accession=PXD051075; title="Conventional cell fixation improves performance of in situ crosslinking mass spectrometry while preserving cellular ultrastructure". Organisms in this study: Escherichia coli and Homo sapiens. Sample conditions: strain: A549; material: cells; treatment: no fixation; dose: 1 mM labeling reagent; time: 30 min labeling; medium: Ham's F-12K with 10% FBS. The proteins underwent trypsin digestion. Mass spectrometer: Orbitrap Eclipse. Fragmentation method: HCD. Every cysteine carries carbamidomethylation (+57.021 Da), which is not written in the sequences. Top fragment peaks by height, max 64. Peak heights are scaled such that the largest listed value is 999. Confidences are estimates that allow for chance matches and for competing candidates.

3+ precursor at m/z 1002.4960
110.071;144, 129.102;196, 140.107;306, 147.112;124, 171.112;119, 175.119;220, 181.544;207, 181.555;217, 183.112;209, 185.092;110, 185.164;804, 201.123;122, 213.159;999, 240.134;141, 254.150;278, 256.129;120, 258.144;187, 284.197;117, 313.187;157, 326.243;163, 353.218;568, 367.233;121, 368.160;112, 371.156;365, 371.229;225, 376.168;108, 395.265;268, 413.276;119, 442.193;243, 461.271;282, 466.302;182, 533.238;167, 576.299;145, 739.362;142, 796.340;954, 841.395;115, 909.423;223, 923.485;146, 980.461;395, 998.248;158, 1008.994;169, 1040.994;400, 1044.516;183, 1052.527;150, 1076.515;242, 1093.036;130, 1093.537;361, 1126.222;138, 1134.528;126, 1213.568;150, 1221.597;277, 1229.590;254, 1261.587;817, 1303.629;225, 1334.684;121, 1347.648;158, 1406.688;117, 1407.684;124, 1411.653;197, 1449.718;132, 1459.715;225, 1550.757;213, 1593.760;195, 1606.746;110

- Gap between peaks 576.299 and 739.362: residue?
  A gap of 163.063 fits tyrosine (Y), residue mass 163.063.

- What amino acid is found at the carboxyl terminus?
  Lysine, symbol K.

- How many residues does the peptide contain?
  Peptide length = 27 residues.

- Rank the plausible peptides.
  VIISAPSADAPMFVM[Oxidation]GVNHEK[Propionyl]YDNSLK
Estimated confidence: 0.85

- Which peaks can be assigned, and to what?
  110.071 is immonium H | 129.102 is y1-H2O | 147.112 is y1 | 185.164 is a2 | 213.159 is b2 | 256.129 is internal SAP | 326.243 is b3 | 371.156 is internal PSAD | 376.168 is internal PMF | 395.265 is b4-H2O | 413.276 is b4 | 442.193 is internal PSADA | 461.271 is y4 | 466.302 is b5-H2O | 576.299 is y5 | 739.362 is y6 | 923.485 is y7 | 1008.994 is y17-CH4SO²⁺ | 1040.994 is y17²⁺ | 1044.516 is y18-CH4SO²⁺ | 1052.527 is y8 | 1076.515 is y18²⁺ | 1229.590 is y22-CH4SO²⁺ | 1261.587 is y22²⁺ | 1303.629 is y10 | 1459.715 is y12 | 1606.746 is y13

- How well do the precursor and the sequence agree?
  From the calculated m/z, 1002.4964, an error of -0.4 ppm follows.

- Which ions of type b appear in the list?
  b2, b3 and b4.

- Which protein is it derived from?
  Glyceraldehyde-3-phosphate dehydrogenase (GAPDH, P04406, Homo sapiens), residues 119 to 145.

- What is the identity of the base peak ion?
  The peak at m/z 213.159 is assigned to b2, which represents the first 2 residues (VI), charge 1+.